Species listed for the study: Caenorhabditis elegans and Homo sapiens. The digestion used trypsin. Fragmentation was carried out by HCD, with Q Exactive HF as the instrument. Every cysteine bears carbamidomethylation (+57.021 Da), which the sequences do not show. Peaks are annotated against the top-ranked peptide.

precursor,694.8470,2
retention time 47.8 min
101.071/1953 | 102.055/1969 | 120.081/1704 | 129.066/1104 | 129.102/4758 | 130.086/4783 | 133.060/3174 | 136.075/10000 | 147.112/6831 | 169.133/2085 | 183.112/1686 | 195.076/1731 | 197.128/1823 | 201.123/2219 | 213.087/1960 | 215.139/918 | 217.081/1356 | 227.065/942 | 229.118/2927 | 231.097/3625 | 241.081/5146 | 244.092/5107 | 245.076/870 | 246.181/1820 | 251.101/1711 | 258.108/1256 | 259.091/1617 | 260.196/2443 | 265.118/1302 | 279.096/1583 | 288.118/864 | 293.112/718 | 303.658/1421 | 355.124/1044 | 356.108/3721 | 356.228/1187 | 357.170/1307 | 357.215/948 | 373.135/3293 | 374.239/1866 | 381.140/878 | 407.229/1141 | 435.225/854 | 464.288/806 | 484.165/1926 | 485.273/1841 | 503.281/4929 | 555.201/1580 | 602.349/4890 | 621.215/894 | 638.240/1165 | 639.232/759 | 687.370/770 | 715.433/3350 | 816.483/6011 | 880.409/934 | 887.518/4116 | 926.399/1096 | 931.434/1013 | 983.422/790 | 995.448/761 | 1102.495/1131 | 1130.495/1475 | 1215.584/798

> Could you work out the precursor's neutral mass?
The calculation (m/z − 1.00728) × 2 returns 1387.679 Da.

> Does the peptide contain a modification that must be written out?
No, none to report.

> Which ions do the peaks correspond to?
147.112 → y(1)+ +K
246.181 → y(2)+ +V
374.239 → y(3)+ +Q
503.281 → y(4)+ +E
602.349 → y(5)+ +V
715.433 → y(6)+ +L
816.483 → y(7)+ +T
887.518 → y(8)+ +A
259.091 → b(2)+ +EE
129.102 → y(1)-H2O+
130.086 → y(1)-NH3+
356.228 → y(3)-H2O+
357.215 → y(3)-NH3+
485.273 → y(4)-H2O+
241.081 → b(2)-H2O+
356.108 → b(3)-H2O+
484.165 → b(4)-H2O+
555.201 → b(5)-H2O+
102.055 → a(1)+
231.097 → a(2)+
197.128 → int TL-H2O
201.123 → int VE-CO
215.139 → int TL
217.081 → int ED-CO
227.065 → int ED-H2O
229.118 → int VE
244.092 → int DQ
245.076 → int ED
258.108 → int EQ
355.124 → int EDQ-H2O
373.135 → int EDQ
101.071 → imm(Q)

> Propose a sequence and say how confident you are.
1) EEDQATLVEQVK: firm

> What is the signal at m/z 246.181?
At m/z 246.181: y(2)+, corresponding to the last 2 residues (VK), charge 1+.

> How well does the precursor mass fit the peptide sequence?
Compared with the calculated m/z (694.8488), the error amounts to -2.6 ppm.